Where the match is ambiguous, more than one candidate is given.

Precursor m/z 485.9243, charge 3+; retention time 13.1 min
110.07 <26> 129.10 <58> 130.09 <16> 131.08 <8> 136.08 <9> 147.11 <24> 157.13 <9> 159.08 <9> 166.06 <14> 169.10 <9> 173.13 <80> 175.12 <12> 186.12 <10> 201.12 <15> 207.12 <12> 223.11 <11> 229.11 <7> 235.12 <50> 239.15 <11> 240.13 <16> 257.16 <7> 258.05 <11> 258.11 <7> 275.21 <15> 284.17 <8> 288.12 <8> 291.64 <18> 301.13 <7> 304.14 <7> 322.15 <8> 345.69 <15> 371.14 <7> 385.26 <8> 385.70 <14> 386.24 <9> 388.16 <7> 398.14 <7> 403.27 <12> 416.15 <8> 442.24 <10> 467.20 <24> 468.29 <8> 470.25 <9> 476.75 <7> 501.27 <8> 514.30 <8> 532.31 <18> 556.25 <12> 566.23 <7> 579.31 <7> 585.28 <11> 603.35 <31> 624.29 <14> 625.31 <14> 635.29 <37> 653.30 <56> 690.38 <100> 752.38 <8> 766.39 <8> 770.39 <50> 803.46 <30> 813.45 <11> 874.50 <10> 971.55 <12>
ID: PHSYPALSAEQKK
Conf.: 99%
Modified residues: none | Precursor mass error: -0.5 ppm | Backbone bonds with an ion: 11 of 12 | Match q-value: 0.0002 | Taxon: Homo sapiens | Neutral mass: 1454.751 Da | Order taken from the database: P1-H2
Fragment matches: immonium H = 110.07, y(1)-H2O+ = 129.10, y(1)-NH3+ = 130.09, internal SA-CO = 131.08, immonium Y = 136.08, y(1)+ = 147.11, internal SA = 159.08, internal PA = 169.10, internal LS-CO = 173.13, internal LS = 201.12, a(2)+ = 207.12, b(2)+ = 235.12, internal QK = 257.16, internal EQ = 258.11, y(2)+ = 275.21, internal SAE = 288.12, b(5)++ = 291.64, b(3)-H2O+ = 304.14, b(3)+ = 322.15, y(6)++ = 345.69, y(3)-H2O+ = 385.26, y(3)-NH3+ = 386.24, internal HSY = 388.16, y(3)+ = 403.27, b(4)-H2O+ = 467.20, y(4)-H2O+ = 514.30, y(4)+ = 532.31, y(5)+ = 603.35, a(6)+ = 625.31, b(6)-H2O+ = 635.29, b(6)+ = 653.30, y(6)+ = 690.38, b(7)+ = 766.39, y(7)+ = 803.46, y(8)+ = 874.50, y(9)+ = 971.55

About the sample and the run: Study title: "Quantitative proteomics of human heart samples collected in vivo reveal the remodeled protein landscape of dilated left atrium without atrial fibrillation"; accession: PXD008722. Organism(s): Homo sapiens. Conditions of this sample: material: right atrium biopsy; clinical group: mitral valve regurgitation; fraction: 3. Protein digestion was performed with trypsin. The mass spectrometer used was Q Exactive, with HCD as the fragmentation method.